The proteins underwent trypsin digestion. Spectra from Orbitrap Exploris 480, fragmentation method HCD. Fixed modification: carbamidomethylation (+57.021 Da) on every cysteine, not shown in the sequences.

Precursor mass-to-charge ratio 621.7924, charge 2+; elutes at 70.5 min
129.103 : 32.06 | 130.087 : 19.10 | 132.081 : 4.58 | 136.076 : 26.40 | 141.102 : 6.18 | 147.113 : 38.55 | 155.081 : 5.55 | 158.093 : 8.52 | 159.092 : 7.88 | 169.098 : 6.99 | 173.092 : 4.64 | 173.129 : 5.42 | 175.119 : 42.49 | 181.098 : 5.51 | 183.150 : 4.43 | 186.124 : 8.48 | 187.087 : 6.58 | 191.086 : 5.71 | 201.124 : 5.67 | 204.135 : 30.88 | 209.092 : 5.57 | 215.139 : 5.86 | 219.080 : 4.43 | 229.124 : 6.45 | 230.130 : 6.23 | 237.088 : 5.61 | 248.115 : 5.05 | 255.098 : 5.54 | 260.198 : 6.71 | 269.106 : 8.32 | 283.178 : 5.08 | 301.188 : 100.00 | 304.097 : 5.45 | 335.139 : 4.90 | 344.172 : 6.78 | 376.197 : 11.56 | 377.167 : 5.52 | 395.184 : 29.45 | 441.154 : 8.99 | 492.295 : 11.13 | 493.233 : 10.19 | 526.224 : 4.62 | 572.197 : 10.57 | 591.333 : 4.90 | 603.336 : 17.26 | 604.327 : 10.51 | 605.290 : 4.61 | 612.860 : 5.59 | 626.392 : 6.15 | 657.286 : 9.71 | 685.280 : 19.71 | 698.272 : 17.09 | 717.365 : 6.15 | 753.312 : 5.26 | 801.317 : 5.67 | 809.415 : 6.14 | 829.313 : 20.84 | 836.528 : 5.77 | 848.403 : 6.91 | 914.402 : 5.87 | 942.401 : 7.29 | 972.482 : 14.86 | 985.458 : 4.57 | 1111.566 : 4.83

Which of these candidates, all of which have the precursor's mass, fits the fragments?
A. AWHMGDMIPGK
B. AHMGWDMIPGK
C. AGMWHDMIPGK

Which one? A, AWHMGDMIPGK. Matched b and y ions stand at 12 for A, 6 for B and 6 for C.

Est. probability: 99%
Peak identities:
  129.103 y_1-18
  130.087 y_1-17
  147.113 y_1
  155.081 internal-PG
  159.092 imm. W
  186.124 y_2-18
  204.135 y_2
  230.130 a_2
  269.106 internal-HM
  283.178 y_3-18
  301.188 y_3
  304.097 internal-MGD
  395.184 b_3
  441.154 internal-HMGD
  493.233 y_9(2+)
  526.224 b_4
  698.272 b_6
  717.365 y_7
  801.317 a_7
  829.313 b_7
  848.403 y_8
  914.402 a_8
  942.401 b_8
  985.458 y_9